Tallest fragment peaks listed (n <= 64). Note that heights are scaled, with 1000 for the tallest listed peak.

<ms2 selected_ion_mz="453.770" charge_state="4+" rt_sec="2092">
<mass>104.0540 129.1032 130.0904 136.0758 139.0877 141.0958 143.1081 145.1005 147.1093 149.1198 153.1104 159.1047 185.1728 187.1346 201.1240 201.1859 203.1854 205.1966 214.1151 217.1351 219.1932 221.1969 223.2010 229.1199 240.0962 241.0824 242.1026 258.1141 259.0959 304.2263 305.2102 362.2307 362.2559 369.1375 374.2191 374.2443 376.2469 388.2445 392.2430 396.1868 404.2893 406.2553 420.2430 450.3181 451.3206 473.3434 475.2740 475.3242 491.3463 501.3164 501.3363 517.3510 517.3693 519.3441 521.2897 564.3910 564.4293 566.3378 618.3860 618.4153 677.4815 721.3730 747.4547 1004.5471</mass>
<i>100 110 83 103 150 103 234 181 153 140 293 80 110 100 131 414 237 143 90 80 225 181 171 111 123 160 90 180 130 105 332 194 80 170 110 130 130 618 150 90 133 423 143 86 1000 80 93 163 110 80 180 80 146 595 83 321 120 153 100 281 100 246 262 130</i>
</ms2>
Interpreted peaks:
451.3206  y1 +K[+304.2054]
564.3910  y2 +L
677.4815  y3 +I
406.2553  b1 +[+304.2054]-T
519.3441  b2 +I
618.4153  b3 +V
747.4547  b4 +E
1004.5471  b6 +EQ
501.3363  b2-H2O
491.3463  a2
104.0540  immonium M
305.2102  whole tag
Top candidate: [+304.2054]-TIVEEQMILK[+304.2054]
Estimated confidence: confident
Mods: an iTRAQ 8-plex tag on the N-terminus and an iTRAQ 8-plex tag on K10 | Molecular formula: C67[13C]14H142N18[15N]2O23S | Protein: Acyl-CoA dehydrogenase family member 9 (ACAD9, A0ABI7WV79) | Residues: 522-531 | Observed mass: 1811.051 Da | Order not shown by the fragments: E5-Q6

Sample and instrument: Organism of origin: Felis catus. Sample conditions: time: 7 days post-infection. Protease for the digest: trypsin. Mass spectrometer: TripleTOF 5600.